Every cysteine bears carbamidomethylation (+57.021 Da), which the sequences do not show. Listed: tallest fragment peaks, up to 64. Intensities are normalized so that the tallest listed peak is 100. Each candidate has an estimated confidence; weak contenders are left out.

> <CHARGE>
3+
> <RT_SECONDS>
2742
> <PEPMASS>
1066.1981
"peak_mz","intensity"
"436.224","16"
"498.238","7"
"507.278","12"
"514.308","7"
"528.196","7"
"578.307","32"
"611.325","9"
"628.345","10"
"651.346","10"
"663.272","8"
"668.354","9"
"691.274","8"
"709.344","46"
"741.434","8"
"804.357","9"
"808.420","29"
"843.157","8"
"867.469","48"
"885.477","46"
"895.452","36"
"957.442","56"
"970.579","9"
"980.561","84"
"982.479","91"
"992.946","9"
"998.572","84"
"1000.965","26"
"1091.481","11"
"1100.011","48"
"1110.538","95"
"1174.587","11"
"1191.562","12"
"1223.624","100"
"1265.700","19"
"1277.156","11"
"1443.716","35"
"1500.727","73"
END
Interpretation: IPGVFNLGSIPTSPSGGN[+0.9840]GGYLQSSVMAANFR
Certainty: highly likely, 90%
Modified residues: deamidation on N18
Chemical formula: C141H218N38O45S
Precursor error: +2.1 ppm
Matched intensity: 90%
Cleavages seen: 17 of 31
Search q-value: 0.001
Identified fragments:
- y3, 436.224
- b5, 514.308
- y5, 578.307
- b6-NH3, 611.325
- b6, 628.345
- y6, 709.344
- b7, 741.434
- y7, 808.420
- b9-H2O, 867.469
- b9, 885.477
- y8, 895.452
- y19^2, 957.442
- a10, 970.579
- b10-H2O, 980.561
- y9, 982.479
- b10, 998.572
- y20^2, 1000.965
- y22-NH3^2, 1091.481
- y22^2, 1100.011
- y10, 1110.538
- y24-NH3^2, 1191.562
- y11, 1223.624
- b13-H2O, 1265.700
- y13, 1443.716
- y14, 1500.727

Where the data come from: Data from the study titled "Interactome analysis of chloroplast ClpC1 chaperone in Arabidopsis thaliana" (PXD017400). Source species: Arabidopsis thaliana. The sample: material: rosette leaf, StrepTactin affinity eluate. Proteins were subjected to digestion with trypsin. Acquisition instrument: Q Exactive.